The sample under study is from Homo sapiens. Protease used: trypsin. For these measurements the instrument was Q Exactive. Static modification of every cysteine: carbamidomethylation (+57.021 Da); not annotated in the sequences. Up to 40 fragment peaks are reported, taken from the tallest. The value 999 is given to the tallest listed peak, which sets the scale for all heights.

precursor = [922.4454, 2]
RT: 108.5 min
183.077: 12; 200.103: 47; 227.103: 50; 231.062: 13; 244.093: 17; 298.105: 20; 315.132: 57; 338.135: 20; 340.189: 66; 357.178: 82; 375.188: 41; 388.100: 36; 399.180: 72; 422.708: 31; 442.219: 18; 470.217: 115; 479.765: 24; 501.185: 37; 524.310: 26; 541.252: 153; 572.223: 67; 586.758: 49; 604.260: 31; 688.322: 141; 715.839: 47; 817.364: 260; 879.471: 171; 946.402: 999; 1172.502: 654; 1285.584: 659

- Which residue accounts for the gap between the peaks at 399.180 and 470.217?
  Delta = 71.037; match: alanine (A) (residue mass 71.037).

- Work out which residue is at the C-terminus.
  Leucine or isoleucine, L/I.

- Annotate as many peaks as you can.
  375.19: y3 +QDI
399.18: b4
470.22: b5 +A
541.25: b6 +A
688.32: b7 +F
817.36: b8 +E
946.40: b9 +E
1172.50: b11 +PE
586.76: b11++
1285.58: b12 +L
357.18: y3-H2O
442.22: a5
200.10: internal AQ
227.10: internal EP
244.09: internal QD
315.13: internal AQD
340.19: internal PEL
524.31: internal PELLA

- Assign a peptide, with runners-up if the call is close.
  GGHFAAFEEPELLAQDI
Estimated confidence: 99%
Also possible: none

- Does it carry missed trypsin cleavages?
  None present.

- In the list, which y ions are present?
  y3.

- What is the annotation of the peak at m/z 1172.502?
  The m/z 1172.502 peak is b11, meaning the first 11 residues (GGHFAAFEEPE), charge 1+.

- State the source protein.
  Epoxide hydrolase 1 (EPHX1, P07099), residues 429 to 445.